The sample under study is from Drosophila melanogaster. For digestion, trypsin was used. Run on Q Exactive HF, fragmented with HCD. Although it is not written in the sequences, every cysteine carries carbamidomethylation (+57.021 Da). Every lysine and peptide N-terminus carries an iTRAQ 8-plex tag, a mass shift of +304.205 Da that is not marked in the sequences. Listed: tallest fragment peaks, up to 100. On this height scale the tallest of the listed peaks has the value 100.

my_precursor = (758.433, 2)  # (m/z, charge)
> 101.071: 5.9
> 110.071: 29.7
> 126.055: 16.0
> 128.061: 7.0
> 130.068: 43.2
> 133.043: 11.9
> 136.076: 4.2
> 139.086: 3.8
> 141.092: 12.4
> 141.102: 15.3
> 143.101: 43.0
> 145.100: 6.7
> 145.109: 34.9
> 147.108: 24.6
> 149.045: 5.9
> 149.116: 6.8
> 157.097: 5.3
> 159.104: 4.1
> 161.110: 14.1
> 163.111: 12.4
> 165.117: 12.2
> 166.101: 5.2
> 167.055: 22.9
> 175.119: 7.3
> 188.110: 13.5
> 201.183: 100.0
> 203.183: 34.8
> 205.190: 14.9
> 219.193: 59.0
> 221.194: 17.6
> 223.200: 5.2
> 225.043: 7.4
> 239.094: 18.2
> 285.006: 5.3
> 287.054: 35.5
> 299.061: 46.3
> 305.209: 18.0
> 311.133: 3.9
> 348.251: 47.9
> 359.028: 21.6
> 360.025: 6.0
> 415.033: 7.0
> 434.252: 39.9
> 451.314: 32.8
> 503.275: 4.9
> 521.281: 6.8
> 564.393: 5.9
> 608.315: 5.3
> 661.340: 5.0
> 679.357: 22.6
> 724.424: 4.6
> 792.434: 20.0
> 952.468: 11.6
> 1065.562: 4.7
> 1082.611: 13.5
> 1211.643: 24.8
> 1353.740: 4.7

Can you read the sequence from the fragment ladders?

The neutral mass is 1514.851 Da for the 2+ precursor at m/z 758.433.

Starting from water plus a proton (19.018), the y series reads from the C-terminus:
y1 451.314: +432.296 = K(+304.21)
y2 564.393: +113.079 = L/I
y3 724.424: +160.031 = C(+57.02)
y? 1082.611: +358.187 = an open gap
What is left from the last y ion to MH+: 433.25 = E with the terminal +304.21

The b ions, taken from the N-terminus, build up from a proton (1.007):
b1 434.252: +433.245 = E with the terminal +304.21
b2 521.281: +87.029 = S
b3 608.315: +87.034 = S
b4 679.357: +71.042 = A
b5 792.434: +113.077 = L/I
b6 952.468: +160.034 = C(+57.02)
b7 1065.562: +113.094 = L/I
Gap between the last b ion and the whole peptide (MH+, less water): 432.29 = K(+304.21)

With a calculated mass of 1514.859 Da, ESSALCLK is the matched peptide. The ladders do not distinguish L from I.

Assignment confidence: 99%
Matched peaks:
m/z 133.043: Imm-C(cam)
m/z 305.209: tag ion
m/z 434.252: b1
m/z 451.314: y1
m/z 503.275: b2-H2O
m/z 521.281: b2
m/z 564.393: y2
m/z 608.315: b3
m/z 661.340: b4-H2O
m/z 679.357: b4
m/z 724.424: y3
m/z 792.434: b5
m/z 952.468: b6
m/z 1065.562: b7
m/z 1082.611: y7